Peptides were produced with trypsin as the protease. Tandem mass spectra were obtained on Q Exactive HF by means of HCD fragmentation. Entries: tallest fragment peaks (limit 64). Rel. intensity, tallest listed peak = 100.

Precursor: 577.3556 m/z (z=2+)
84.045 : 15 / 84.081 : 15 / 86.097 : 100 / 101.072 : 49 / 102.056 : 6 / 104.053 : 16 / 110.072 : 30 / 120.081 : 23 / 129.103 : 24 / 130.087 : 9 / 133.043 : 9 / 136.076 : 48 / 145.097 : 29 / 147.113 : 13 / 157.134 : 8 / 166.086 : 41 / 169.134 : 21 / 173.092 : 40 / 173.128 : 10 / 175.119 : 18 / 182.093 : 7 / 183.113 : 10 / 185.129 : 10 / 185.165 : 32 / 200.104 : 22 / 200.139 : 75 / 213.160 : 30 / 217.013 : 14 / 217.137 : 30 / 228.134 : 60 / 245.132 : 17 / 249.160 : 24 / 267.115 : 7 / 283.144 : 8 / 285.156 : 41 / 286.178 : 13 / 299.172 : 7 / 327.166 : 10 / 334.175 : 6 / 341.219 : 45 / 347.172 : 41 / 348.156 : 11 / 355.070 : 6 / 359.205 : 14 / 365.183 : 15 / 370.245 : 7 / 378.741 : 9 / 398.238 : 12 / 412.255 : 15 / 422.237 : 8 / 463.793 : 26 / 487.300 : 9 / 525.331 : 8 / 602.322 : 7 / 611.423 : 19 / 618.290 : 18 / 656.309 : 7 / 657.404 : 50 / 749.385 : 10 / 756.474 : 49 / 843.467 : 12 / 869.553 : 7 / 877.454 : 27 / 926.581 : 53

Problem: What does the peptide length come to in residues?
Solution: The peptide has 11 residues.

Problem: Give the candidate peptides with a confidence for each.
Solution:
  NIGIVGLKPSR (secure, 99%)

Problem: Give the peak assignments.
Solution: 175.119 is y1, 359.205 is y3, 487.300 is y4, 657.404 is y6, 756.474 is y7, 378.741 is y7++, 869.553 is y8, 926.581 is y9, 463.793 is y9++, 228.134 is b2, 285.156 is b3, 398.238 is b4, 200.139 is a2, 370.245 is a4, 84.081 is imm K-NH3, 86.097 is imm L/I